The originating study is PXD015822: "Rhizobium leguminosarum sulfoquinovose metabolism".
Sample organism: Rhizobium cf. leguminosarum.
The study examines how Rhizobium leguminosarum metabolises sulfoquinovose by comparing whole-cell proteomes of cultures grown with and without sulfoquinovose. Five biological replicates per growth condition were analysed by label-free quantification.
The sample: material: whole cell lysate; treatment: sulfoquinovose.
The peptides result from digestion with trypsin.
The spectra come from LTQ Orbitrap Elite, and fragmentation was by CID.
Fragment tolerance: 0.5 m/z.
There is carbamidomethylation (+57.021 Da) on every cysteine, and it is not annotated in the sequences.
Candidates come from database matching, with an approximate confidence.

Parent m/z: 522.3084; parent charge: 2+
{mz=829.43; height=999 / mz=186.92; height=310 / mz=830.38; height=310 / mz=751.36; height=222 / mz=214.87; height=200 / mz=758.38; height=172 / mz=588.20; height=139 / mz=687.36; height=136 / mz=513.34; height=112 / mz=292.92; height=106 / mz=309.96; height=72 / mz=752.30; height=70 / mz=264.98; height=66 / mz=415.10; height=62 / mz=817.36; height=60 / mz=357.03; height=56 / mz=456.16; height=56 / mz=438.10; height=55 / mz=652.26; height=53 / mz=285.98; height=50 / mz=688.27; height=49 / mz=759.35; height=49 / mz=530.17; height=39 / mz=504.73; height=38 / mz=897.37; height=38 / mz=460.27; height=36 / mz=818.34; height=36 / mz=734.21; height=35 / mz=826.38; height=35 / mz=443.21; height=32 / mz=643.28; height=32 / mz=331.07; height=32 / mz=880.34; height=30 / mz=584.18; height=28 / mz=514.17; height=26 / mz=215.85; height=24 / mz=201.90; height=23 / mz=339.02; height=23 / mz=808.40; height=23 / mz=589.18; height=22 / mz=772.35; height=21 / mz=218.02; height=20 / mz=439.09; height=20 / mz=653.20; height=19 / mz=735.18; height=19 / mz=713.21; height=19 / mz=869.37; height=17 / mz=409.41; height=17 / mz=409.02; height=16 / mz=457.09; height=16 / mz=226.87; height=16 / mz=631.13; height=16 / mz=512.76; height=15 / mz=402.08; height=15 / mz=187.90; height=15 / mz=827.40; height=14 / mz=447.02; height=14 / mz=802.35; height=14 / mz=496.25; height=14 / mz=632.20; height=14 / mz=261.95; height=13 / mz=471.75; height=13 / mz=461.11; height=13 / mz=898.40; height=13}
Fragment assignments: [(218.02, "y2 +AK"), (331.07, "y3 +L"), (460.27, "y4 +E"), (588.20, "y5 +Q"), (687.36, "y6 +V"), (758.38, "y7 +A"), (829.43, "y8 +A"), (214.87, "b2 +TI"), (285.98, "b3 +A"), (357.03, "b4 +A"), (456.16, "b5 +V"), (584.18, "b6 +Q"), (826.38, "b8 +EL"), (897.37, "b9 +A"), (443.21, "y4-NH3"), (339.02, "b4-H2O"), (438.10, "b5-H2O"), (808.40, "b8-H2O"), (880.34, "b9-NH3"), (186.92, "a2"), (513.34, "precursor-H2O++"), (439.09, "b5-H2O M+1"), (457.09, "b5 M+1"), (461.11, "y4 M+1"), (589.18, "y5 M+1"), (688.27, "y6 M+1"), (759.35, "y7 M+1"), (827.40, "b8 M+1"), (830.38, "y8 M+1"), (898.40, "b9 M+1")]
Best hit: TIAAVQELAK (prob. 0.99)
Mods: none | Calculated mass: 1042.6023 Da | Mass error: -0.0 ppm | Explained intensity: 71% | Bonds covered: 8 of 9 | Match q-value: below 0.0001 | Observed mass: 1042.602 Da